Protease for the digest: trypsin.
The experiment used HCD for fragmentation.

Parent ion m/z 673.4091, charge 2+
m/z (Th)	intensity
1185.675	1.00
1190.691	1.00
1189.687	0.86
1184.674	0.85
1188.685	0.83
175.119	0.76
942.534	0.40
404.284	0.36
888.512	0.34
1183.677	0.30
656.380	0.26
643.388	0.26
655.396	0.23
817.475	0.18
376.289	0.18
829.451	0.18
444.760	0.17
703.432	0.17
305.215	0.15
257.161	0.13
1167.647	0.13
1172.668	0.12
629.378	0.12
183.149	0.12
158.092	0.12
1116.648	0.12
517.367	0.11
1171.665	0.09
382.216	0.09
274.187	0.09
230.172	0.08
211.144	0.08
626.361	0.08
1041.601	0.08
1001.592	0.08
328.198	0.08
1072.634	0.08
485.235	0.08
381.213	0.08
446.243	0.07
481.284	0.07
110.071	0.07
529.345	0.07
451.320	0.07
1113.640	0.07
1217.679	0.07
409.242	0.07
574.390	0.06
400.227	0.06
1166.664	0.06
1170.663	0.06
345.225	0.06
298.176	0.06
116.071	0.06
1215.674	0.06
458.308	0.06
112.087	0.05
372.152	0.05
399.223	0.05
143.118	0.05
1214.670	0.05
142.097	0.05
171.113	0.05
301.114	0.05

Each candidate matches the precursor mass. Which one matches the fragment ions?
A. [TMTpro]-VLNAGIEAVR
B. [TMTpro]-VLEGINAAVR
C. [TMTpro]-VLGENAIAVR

[TMTpro]-VLGENAIAVR, listed as C.

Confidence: 99%
Peak identities: 112.087 -> R-17 immonium, 158.092 -> y1-17, 175.119 -> y1, 257.161 -> y2-17, 274.187 -> y2, 301.114 -> int(GEN), 305.215 -> cleaved tag, 328.198 -> y3-17, 345.225 -> y3, 372.152 -> int(GENA), 376.289 -> a1, 404.284 -> b1, 458.308 -> y4, 517.367 -> b2, 529.345 -> y5, 574.390 -> b3, 626.361 -> y6-17, 643.388 -> y6, 703.432 -> b4, 817.475 -> b5, 829.451 -> y8, 888.512 -> b6, 942.534 -> y9, 1001.592 -> b7, 1072.634 -> b8